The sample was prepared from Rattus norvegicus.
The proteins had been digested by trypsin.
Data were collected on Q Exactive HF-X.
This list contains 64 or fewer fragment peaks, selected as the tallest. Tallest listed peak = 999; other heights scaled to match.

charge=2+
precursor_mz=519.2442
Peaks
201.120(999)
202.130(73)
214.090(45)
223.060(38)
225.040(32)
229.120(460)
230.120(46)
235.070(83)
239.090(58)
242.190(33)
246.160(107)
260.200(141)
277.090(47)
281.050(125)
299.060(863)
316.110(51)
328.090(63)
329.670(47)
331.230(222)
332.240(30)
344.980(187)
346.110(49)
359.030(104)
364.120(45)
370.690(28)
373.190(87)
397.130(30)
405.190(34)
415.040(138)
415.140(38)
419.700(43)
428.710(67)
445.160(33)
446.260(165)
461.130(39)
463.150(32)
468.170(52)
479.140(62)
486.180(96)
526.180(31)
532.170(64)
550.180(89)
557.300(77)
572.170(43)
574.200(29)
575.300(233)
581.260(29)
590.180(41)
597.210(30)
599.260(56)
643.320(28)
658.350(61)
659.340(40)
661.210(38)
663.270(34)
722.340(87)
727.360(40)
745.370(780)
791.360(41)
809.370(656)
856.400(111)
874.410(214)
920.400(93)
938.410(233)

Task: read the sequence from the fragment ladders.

Precursor record: m/z 519.2442 | charge 2+ | neutral mass 1036.474 Da.

y series, reading in from the C-terminus, initial value water plus a proton (19.018):
y2 260.200: +241.182 = a gap that may be K + L/I (this step gives no order)
y3 331.230: +71.030 = A
y4 446.260: +115.030 = D
y5 575.300: +129.040 = E
y6 722.340: +147.040 = M(+15.99)
y7 809.370: +87.030 = S
y8 938.410: +129.040 = E
Step from the final y ion to the whole peptide (MH+): 99.07 = V

Sequence with mass gaps: VESM(+15.99)EDA<241.182>.

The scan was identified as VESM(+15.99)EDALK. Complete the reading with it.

241.182 Da is LK, whose residues add up to 241.179.
Its calculated mass is 1036.475 Da, and the precursor gives 1036.474.

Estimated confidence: confident, 99%
Peak annotations: {"260.200": "y2", "331.230": "y3", "446.260": "y4", "575.300": "y5", "722.340": "y6", "809.370": "y7", "405.190": "y7++", "938.410": "y8", "229.120": "b2", "557.300": "y5-H2O", "745.370": "y7-CH4SO", "791.360": "y7-H2O", "373.190": "y7-CH4SO++", "874.410": "y8-CH4SO", "920.400": "y8-H2O", "201.120": "a2", "364.120": "internal-ESM(+15.99)", "463.150": "internal-M(+15.99)EDA", "479.140": "internal-SM(+15.99)ED"}